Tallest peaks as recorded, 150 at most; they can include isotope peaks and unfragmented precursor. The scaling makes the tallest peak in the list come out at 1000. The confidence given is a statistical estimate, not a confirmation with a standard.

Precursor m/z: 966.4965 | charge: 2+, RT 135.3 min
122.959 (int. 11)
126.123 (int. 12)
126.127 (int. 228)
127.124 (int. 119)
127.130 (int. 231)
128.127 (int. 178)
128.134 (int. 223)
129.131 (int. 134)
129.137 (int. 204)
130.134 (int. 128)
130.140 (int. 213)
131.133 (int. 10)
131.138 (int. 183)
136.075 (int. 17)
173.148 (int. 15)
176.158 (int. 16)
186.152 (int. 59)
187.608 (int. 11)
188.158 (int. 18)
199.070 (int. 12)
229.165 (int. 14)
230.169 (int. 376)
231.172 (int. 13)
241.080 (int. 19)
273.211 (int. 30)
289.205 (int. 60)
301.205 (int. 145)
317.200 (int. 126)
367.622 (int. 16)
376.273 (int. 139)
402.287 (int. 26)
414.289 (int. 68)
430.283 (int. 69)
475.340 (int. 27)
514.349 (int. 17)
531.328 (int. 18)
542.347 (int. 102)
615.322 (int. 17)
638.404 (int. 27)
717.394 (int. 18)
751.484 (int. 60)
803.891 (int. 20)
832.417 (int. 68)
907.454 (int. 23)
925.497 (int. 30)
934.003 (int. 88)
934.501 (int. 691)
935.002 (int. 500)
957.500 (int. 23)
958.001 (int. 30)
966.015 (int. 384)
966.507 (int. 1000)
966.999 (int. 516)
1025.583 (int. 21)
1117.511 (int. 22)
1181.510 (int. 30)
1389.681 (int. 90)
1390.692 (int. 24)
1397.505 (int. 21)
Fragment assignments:
126.12,reporter
126.13,reporter
127.12,reporter
127.13,reporter
128.13,reporter
128.13,reporter
129.13,reporter
129.14,reporter
130.13,reporter
130.14,reporter
131.13,reporter
131.14,reporter
136.08,imm Y
230.17,whole tag
231.17,whole tag isotope
289.21,a1
317.20,b1
376.27,y1
402.29,a2
430.28,b2
475.34,y2
531.33,b3
638.40,y3
717.39,b5
751.48,y4
832.42,b6
934.50,precursor-CH4SO++
935.00,precursor-CH4SO++ isotope
957.50,precursor-H2O++
958.00,precursor-H2O++ isotope
1117.51,b9-CH4SO
1181.51,b9
Best match: [TMT6plex]-SITGEDM[Oxidation]SDIYVK[TMT6plex]
P(correct): 99%
Formula: C78[13C]8H140N16[15N]2O29S
Calculated mass: 1930.9963 Da
Bond coverage: 9 of 12
Precursor neutral mass: 1930.978 Da

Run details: Species listed for the study: Mus musculus and Rattus norvegicus. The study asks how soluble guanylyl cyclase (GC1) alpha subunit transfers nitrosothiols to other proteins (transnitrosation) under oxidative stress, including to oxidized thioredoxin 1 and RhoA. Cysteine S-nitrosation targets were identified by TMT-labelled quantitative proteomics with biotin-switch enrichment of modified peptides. The digestion used trypsin. Measurements were performed with Q Exactive HF as the instrument.